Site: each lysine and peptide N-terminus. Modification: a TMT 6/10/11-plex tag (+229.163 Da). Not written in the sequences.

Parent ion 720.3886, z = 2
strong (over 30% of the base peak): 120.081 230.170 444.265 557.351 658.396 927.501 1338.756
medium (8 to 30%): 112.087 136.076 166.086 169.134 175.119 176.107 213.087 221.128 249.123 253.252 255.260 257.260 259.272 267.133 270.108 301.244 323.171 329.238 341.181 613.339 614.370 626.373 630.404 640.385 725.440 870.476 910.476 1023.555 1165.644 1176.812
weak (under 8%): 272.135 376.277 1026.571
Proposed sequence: VDLTPDGVFTF, probability 0.99
PTMs: only the fixed ones | Chemical formula: C65[13C]4H103N12[15N]O20 | Error: +5.5 ppm | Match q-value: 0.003 | Protein: Co-chaperone protein p23 (KIW84_064525, A0A9D5A8A6) | Protein's organism: Pisum sativum | Specificity: one end was not made by the enzyme
Peak assignments:
166.086 y1
267.133 y2
329.238 b1
444.265 b2
557.351 b3
658.396 b4
870.476 b6
927.501 b7
1026.571 b8
249.123 y2-H2O
640.385 b4-H2O
301.244 a1
630.404 a4
213.087 internal PD
270.108 internal PDG
120.081 F immonium
230.170 tag ion

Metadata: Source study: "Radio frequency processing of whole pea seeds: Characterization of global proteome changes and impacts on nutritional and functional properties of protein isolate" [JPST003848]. The biological source of the sample is Lathyrus oleraceus subsp. oleraceus. The sample: material: seed protein isolate. The digesting enzyme was trypsin. Instrument of acquisition: Q Exactive.